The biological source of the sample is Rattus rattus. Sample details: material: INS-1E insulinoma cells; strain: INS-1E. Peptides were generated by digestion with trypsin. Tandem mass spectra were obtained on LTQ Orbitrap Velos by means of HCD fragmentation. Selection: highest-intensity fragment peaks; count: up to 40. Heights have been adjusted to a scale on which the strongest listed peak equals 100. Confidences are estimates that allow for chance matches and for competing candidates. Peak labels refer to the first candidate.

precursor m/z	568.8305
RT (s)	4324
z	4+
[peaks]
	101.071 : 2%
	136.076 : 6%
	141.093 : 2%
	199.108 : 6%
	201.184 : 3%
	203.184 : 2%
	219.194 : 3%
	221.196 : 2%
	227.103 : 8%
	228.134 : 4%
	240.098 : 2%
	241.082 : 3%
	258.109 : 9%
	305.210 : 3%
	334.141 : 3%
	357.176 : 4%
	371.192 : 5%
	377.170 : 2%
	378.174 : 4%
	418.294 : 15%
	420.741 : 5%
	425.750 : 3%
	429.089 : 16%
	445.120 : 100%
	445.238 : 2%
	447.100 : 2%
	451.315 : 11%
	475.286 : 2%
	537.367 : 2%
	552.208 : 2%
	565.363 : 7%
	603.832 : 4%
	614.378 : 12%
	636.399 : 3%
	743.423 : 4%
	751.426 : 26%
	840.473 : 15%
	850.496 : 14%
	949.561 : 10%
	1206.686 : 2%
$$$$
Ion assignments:
451.315	y1 +K[iTRAQ8plex]
614.378	y2 +Y
743.423	y3 +E
840.473	y4 +P
420.741	y4²⁺
418.294	b1 +[iTRAQ8plex]-L
565.363	b2 +F
636.399	b3 +A
751.426	b4 +D
850.496	b5 +V
949.561	b6 +V
537.367	a2
199.108	int. PE-CO
227.103	int. PE
228.134	int. VQ
240.098	int. QE-H2O
258.109	int. QE
334.141	int. FAD
357.176	int. VQE
371.192	int. QEL
101.071	imm. Q
136.076	imm. Y
305.210	cleaved tag
Candidate peptides:
#1 [iTRAQ8plex]-LFADVVQELLPEYK[iTRAQ8plex] (99%)
Modifications: an iTRAQ 8-plex tag on the N-terminus and an iTRAQ 8-plex tag on K14; Formula: C93[13C]14H170N22[15N]2O29; Calculated monoisotopic mass: 2271.2976 Da; Precursor error: -2.1 ppm; Bond coverage: 10 of 13; Precursor neutral mass: 2271.293 Da